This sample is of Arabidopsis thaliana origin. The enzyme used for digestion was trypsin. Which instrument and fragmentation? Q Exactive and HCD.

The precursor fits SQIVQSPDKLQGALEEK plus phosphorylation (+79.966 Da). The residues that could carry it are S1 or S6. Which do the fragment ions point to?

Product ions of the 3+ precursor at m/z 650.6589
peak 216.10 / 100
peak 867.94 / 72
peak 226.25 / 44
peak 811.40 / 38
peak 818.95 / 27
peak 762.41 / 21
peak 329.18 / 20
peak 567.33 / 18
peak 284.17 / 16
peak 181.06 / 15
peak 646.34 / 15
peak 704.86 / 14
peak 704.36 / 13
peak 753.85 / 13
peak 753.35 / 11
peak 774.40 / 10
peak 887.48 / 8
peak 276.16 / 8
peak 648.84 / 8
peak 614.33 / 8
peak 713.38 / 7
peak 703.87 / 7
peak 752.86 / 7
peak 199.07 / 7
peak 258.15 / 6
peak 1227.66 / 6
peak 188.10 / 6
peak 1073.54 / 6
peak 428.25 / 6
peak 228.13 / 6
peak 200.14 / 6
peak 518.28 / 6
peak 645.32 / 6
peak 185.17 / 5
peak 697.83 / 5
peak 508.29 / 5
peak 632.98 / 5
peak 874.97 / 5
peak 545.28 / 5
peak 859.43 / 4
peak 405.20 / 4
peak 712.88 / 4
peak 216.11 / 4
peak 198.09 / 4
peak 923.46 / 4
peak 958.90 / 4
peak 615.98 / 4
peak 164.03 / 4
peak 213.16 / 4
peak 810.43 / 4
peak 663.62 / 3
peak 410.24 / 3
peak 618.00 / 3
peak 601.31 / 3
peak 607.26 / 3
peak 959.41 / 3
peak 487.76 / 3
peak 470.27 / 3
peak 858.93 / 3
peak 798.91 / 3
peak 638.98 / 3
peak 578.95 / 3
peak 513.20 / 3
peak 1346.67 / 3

S6 is the site: SQIVQS[Phospho]PDKLQGALEEK. Ion evidence (b2 at 216.10, y14(2+) at 811.40 and y15(2+) at 867.94) fits S6, not S1.

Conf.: very strong, 99%
Identified fragments:
* 185.17 = int(IV-CO)
* 188.10 = a2
* 198.09 = b2-H2O
* 199.07 = b2-NH3
* 200.14 = int(VQ-CO)
* 213.16 = int(IV)
* 216.10 = b2
* 228.13 = int(VQ)
* 258.15 = y2-H2O
* 276.16 = y2
* 329.18 = b3
* 405.20 = y3
* 410.24 = b4-H2O
* 428.25 = b4
* 508.29 = y9(2+)
* 518.28 = y4
* 614.33 = y11(2+)
* 618.00 = prec-H3PO4(3+)
* 646.34 = y6
* 648.84 = y12-H3PO4(2+)
* 697.83 = y12(2+)
* 752.86 = y13-H2O(2+)
* 753.35 = y13-NH3(2+)
* 753.85 = y13-NH3(2+) M+1
* 762.41 = y14-H3PO4(2+)
* 774.40 = y7
* 811.40 = y14(2+)
* 818.95 = y15-H3PO4(2+)
* 858.93 = y15-H2O(2+)
* 859.43 = y15-NH3(2+)
* 867.94 = y15(2+)
* 887.48 = y8
* 923.46 = y16-NH3(2+)
* 1227.66 = y11